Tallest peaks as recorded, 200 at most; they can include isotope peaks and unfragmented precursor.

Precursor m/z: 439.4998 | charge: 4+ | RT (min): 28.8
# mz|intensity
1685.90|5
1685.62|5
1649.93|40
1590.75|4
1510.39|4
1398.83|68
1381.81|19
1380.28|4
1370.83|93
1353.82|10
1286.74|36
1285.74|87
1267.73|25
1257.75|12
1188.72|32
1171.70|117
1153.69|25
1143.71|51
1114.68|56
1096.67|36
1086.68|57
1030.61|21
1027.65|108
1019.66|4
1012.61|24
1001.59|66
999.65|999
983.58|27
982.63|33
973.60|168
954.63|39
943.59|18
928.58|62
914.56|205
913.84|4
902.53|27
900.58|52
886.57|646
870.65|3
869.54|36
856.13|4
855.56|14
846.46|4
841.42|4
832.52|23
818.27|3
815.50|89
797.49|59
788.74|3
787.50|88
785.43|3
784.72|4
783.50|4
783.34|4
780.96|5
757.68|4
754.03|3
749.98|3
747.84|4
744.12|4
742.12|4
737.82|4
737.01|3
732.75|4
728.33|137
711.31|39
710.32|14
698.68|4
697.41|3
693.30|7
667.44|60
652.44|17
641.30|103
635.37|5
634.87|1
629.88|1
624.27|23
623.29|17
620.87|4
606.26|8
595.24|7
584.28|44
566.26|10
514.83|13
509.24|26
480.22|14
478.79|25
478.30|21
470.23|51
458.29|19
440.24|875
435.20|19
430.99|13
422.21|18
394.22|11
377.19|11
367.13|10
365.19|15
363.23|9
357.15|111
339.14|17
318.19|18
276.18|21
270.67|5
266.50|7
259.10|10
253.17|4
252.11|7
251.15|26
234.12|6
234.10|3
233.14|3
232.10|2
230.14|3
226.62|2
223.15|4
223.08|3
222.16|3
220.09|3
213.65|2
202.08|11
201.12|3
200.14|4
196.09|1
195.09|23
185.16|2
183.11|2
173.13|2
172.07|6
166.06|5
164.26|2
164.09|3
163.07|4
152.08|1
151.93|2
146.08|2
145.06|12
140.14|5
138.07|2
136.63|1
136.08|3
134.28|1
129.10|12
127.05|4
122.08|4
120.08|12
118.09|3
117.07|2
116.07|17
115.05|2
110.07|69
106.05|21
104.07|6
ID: IRRNKFVLSGNLHGGS (confidence 99%)
Calculated mass: 1753.9700 Da
Mass error: +0.1 ppm
Backbone bonds with an ion: 12 of 15
From protein: Carboxypeptidase D (CPD, E1BLR9)
Taxon: Bos taurus
Residues whose order the peaks leave open: I1-R3, K5-F6
Annotation: 106.05 = y1 | 110.07 = imm. H | 120.08 = imm. F | 145.06 = y2-H2O | 163.07 = y2 | 202.08 = y3-H2O | 213.65 = b3++ | 220.09 = y3 | 226.62 = y5-H2O++ | 252.11 = int HGG | 253.17 = b2-NH3 | 259.10 = int SGN | 270.67 = b4++ | 339.14 = y4-H2O | 357.15 = y4 | 365.19 = int NLH | 422.21 = int GNLH | 470.23 = y5 | 566.26 = y6-H2O | 584.28 = y6 | 623.29 = y7-H2O | 624.27 = y7-NH3 | 641.30 = y7 | 710.32 = y8-H2O | 711.31 = y8-NH3 | 728.33 = y8 | 787.50 = a6 | 797.49 = b6-H2O | 815.50 = b6 | 841.42 = y9 | 886.57 = a7 | 914.56 = b7 | 999.65 = a8 | 1027.65 = b8 | 1086.68 = a9 | 1096.67 = b9-H2O | 1114.68 = b9 | 1143.71 = a10 | 1153.69 = b10-H2O | 1171.70 = b10 | 1257.75 = a11 | 1267.73 = b11-H2O | 1285.74 = b11 | 1286.74 = b11 isotope | 1370.83 = a12 | 1381.81 = b12-NH3 | 1398.83 = b12 | 1649.93 = b15

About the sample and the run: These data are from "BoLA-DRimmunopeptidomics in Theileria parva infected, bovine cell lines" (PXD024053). Source species: Bos taurus. The peptides went into the measurement without being digested by a protease.